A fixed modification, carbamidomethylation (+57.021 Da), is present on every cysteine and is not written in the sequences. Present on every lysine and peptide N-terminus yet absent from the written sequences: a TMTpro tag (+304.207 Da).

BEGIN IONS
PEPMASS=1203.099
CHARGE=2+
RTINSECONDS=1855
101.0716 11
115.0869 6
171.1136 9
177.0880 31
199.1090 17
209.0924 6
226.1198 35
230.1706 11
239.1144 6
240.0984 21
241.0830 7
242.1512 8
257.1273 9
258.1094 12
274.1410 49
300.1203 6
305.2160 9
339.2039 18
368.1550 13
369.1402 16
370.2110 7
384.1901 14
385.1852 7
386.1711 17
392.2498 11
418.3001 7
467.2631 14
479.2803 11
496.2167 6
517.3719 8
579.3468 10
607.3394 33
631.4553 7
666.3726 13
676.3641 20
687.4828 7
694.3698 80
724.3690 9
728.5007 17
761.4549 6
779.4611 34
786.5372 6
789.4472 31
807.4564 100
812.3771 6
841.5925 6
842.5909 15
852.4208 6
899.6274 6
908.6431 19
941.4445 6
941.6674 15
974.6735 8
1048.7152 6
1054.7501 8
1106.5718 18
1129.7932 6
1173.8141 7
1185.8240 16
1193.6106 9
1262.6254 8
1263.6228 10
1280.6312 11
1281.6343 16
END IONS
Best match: SSQSLPSDSSPQLQQEQPTG
How sure: very high, 99%
Monoisotopic mass: 2404.1679 Da | Intensity explained: 74% | Bond coverage: 10 of 19 | Organism: Mus musculus | Observed mass: 2404.183 Da | Residues whose order the peaks leave open: P6-D8, P11-Q17, T19-G20
Ion assignments: 807.4564 -> b5 | 694.3698 -> b4 | 274.1410 -> y3 | 226.1198 -> internal-PQ | 779.4611 -> a5 | 607.3394 -> b3 | 789.4472 -> b5-H2O | 177.0880 -> y2 | 240.0984 -> internal-QE-H2O | 676.3641 -> b4-H2O | 339.2039 -> internal-PQL | 1106.5718 -> b8 | 386.1711 -> internal-QQE | 199.1090 -> internal-PT | 1281.6343 -> b10 13C | 467.2631 -> internal-PQLQ | 384.1901 -> y4-H2O | 368.1550 -> internal-QQE-H2O | 666.3726 -> a4 | 258.1094 -> internal-QE | 1280.6312 -> b10 | 479.2803 -> b2 | 101.0716 -> Imm-Q | 392.2498 -> b1 | 579.3468 -> a3 | 1263.6228 -> b10-H2O 13C | 171.1136 -> internal-PT-CO | 724.3690 -> internal-PQLQQE | 305.2160 -> whole tag | 257.1273 -> internal-QQ | 1193.6106 -> b9 | 242.1512 -> internal-QL | 1262.6254 -> b10-H2O | 370.2110 -> internal-QLQ | 300.1203 -> internal-PSD

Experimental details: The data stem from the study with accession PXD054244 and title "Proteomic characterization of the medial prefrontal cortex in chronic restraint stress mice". Biological source: Mus musculus. Recorded for this sample: material: medial prefrontal cortex. The digestion used trypsin. Acquisition instrument: Orbitrap Fusion Lumos.